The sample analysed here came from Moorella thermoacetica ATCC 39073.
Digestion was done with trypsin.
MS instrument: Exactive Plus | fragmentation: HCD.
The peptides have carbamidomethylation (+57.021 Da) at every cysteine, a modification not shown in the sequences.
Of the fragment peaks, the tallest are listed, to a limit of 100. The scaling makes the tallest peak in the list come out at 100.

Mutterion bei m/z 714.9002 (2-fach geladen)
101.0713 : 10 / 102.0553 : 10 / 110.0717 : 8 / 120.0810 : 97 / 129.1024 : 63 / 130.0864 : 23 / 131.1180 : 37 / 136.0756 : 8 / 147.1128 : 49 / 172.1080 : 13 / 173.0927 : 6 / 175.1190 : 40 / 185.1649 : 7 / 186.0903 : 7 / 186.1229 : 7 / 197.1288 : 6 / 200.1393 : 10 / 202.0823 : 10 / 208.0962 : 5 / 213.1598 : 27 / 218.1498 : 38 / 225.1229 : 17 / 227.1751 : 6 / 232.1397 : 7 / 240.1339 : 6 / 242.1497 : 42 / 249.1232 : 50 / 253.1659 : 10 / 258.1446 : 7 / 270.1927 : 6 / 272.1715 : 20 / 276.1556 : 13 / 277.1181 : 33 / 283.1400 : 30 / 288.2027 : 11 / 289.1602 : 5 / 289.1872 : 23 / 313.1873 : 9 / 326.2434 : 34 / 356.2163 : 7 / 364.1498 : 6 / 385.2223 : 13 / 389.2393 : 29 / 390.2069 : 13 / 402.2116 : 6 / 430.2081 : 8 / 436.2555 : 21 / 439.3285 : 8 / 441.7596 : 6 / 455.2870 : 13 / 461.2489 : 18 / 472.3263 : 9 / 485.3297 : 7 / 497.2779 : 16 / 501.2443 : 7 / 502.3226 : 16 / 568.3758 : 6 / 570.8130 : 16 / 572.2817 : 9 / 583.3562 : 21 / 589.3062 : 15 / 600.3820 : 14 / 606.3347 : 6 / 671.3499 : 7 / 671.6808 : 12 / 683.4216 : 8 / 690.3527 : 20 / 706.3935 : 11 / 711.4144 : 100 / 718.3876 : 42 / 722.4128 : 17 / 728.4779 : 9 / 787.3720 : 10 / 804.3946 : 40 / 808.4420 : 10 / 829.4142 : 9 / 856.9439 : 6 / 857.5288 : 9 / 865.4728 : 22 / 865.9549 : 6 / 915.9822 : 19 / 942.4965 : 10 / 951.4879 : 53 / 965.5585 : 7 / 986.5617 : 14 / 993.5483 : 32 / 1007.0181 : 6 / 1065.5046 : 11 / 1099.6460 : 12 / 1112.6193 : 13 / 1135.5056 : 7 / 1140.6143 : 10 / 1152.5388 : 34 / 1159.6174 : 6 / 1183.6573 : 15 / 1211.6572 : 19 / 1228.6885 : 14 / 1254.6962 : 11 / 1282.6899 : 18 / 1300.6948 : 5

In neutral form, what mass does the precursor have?
Subtract 1.00728 from the m/z and multiply the result by 2: 1427.786 Da.

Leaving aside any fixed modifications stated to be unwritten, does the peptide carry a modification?
Negative.

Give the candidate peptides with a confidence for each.
LRDVVQPGQFAAK [99%]

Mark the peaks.
- 147.1128: y1+
- 218.1498: y2+
- 289.1872: y3+
- 436.2555: y4+
- 718.3876: y7+
- 1159.6174: y11+
- 270.1927: b2+
- 385.2223: b3+
- 583.3562: b5+
- 711.4144: b6+
- 993.5483: b9+
- 497.2779: b9++
- 1140.6143: b10+
- 570.8130: b10++
- 1211.6572: b11+
- 606.3347: b11++
- 1282.6899: b12+
- 129.1024: y1-H2O+
- 130.0864: y1-NH3+
- 200.1393: y2-H2O+
- 829.4142: y8-NH3+
- 253.1659: b2-NH3+
- 683.4216: a6+
- 965.5585: a9+
- 1112.6193: a10+
- 1183.6573: a11+
- 1254.6962: a12+
- 706.3935: parent-NH3++
- 283.1400: int. QPG
- 430.2081: int. PGQF
- 501.2443: int. PGQFA
- 572.2817: int. PGQFAA
- 101.0713: Q immonium
- 120.0810: F immonium